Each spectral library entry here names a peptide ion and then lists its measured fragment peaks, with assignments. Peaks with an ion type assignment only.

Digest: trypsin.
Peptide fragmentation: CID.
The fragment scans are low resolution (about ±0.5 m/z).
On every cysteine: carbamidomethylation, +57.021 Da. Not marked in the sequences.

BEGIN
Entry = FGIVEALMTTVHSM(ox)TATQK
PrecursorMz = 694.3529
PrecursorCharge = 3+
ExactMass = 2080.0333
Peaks
(560.2,302) <y10++>
(610.9,446) <y11++>
(617.3,164) <b6>
(618.2,65) <b6 M+1>
(676.2,480) <y12++>
(733.3,435) <y13++>
(768.3,485) <y14++>
(833.3,898) <y15++>
(882.4,999) <y16++>
(938.9,138) <y17++>
(967.6,137) <y18++>
END
Conf.: probable, 95%

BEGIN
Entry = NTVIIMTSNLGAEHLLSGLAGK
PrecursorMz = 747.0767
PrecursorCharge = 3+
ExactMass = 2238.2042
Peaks
(315.1,41) <b3>
(655.4,999) <b6-NH3>
(690.4,67) <y14++>
(732.4,82) <b14-H2O++>
(733.7,118) <y15++>
(784.4,120) <y16++>
(849.8,125) <y17++>
(906.4,270) <y18++>
(962.9,453) <y19++>
(1012.5,169) <y20++>
END
Conf.: secure, 99%